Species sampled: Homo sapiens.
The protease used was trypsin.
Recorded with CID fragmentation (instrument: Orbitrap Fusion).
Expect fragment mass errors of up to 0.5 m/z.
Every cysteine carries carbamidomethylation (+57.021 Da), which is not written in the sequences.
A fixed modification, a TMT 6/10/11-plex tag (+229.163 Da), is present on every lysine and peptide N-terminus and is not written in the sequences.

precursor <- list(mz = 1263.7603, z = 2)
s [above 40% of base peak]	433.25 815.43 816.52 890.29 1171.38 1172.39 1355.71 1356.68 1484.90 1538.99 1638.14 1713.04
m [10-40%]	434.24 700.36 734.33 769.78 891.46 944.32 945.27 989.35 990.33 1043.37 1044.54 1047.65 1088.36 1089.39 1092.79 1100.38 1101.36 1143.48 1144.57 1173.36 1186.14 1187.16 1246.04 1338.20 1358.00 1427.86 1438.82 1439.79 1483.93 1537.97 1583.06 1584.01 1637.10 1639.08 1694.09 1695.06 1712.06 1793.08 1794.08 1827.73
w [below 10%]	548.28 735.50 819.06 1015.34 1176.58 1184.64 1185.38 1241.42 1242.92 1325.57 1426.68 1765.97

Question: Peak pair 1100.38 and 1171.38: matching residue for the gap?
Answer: The spacing comes out at 71.00. That corresponds to alanine (A), residue mass 71.04.

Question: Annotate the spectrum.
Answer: y2+ 433.25; y3+ 548.28; y5+ 734.33; y7+ 890.29; y8+ 989.35; y9+ 1088.36; y12+ 1355.71; y13+ 1426.68; y14+ 1483.93; y16+ 1712.06; y18++ 1092.79; b2+ 700.36; b3+ 815.43; b4+ 944.32; b5+ 1043.37; b6+ 1100.38; b7+ 1171.38; b9+ 1325.57; b10+ 1438.82; b11+ 1537.97; b12++ 819.06; b14+ 1793.08; b17++ 1047.65; y10-NH3+ 1184.64; a7+ 1143.48; y2+ 13C 434.24; y5+ 13C 735.50; b3+ 13C 816.52; y7+ 13C 891.46; b4+ 13C 945.27; y8+ 13C 990.33; b5+ 13C 1044.54; b7+ 13C 1172.39

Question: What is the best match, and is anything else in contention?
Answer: {"IKDEVGAPGIVVGVSVDGK": "high"}

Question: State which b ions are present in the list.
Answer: b2, b3, b4, b5, b6, b7, b9, b10, b11, b12, b14 and b17.

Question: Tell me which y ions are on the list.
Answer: y2, y3, y5, y7, y8, y9, y12, y13, y14, y16 and y18.

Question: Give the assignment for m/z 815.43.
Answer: m/z 815.43 is assigned as b3+, that is, the first 3 residues (IKD), charge 1+.